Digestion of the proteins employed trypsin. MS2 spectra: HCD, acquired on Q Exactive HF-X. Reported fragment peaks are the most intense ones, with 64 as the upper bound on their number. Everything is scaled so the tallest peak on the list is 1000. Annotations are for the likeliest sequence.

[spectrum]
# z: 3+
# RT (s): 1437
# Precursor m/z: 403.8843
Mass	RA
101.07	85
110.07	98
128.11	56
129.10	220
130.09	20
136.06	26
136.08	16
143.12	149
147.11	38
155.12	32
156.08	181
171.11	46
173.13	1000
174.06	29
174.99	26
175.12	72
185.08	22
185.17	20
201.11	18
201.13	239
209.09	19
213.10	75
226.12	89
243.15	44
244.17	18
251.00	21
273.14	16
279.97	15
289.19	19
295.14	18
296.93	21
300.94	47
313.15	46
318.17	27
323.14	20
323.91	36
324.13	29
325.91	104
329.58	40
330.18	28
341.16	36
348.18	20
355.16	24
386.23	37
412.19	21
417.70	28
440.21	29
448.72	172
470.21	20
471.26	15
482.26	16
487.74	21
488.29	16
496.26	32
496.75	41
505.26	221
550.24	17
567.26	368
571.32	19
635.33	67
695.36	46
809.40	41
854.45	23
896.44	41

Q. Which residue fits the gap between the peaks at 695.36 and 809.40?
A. Gap of 114.04 observed, consistent with residue mass 114.04 for asparagine (N).

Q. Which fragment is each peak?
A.
y1	156.08
y2	213.10
y3	341.16
y4	470.21
y5	567.26
y6	695.36
y6++	348.18
y7	809.40
y8	896.44
y8++	448.72
y9++	505.26
b2	201.13
y3-NH3	324.13
y8-NH3++	440.21
y9-H2O++	496.26
y9-NH3++	496.75
a2	173.13
NK internal	243.15
SNK internal	330.18
PEQ internal	355.16
PEQG internal	412.19
Q immonium	101.07
H immonium	110.07

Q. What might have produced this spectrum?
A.
  TVLSNKPEQGH 99%